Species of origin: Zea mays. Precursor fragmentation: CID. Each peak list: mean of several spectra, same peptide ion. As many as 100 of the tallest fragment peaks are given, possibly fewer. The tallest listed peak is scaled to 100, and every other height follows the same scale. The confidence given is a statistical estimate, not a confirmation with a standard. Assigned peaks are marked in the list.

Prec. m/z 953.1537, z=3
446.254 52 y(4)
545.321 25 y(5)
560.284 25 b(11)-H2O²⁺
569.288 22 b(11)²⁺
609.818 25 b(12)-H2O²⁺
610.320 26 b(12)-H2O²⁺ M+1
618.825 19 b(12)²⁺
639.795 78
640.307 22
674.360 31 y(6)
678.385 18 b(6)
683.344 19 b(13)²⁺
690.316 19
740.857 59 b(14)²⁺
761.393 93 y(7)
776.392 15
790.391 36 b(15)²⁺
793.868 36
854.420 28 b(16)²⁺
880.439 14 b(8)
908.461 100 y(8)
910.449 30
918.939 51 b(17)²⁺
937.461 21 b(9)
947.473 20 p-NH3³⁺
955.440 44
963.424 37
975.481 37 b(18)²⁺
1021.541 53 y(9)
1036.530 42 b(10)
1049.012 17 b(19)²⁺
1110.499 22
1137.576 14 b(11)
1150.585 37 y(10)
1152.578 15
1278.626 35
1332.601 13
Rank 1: LHISNLDSGVTVEDVQELFSEVGELK
Estimated confidence: 0.99
Alternative assignments: nothing close
PTMs: none
Matched intensity: 71%